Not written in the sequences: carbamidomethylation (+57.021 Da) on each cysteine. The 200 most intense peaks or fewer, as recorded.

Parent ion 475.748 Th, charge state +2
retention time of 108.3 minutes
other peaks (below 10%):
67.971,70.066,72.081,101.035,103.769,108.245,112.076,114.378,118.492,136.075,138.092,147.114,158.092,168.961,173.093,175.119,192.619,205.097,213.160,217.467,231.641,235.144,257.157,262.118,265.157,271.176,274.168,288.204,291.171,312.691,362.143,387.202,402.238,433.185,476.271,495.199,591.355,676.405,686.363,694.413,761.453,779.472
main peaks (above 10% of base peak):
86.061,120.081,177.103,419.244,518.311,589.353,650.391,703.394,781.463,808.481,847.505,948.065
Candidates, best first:
- (+43.01)-GFNAVMIR 0.90
Modified residues: carbamylation on the N-terminus; Molecular formula: C41H67N13O11S; Calculated mass: 949.4804 Da; Intensity explained: 32%; Bonds covered: 7 of 7; Precursor neutral mass: 949.481 Da
Peaks accounted for: [(175.119, "y1"), (288.204, "y2"), (419.244, "y3"), (518.311, "y4"), (589.353, "y5"), (703.394, "y6"), (101.035, "b1"), (362.143, "b3"), (433.185, "b4"), (158.092, "y1-17"), (271.176, "y2-17"), (686.363, "y6-17"), (72.081, "imm(V)"), (120.081, "imm(F)")]

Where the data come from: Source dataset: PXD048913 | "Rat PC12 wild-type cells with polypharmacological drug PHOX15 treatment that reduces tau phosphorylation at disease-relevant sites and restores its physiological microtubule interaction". Species of origin: Rattus norvegicus. Digest: trypsin. Instrument | Q Exactive.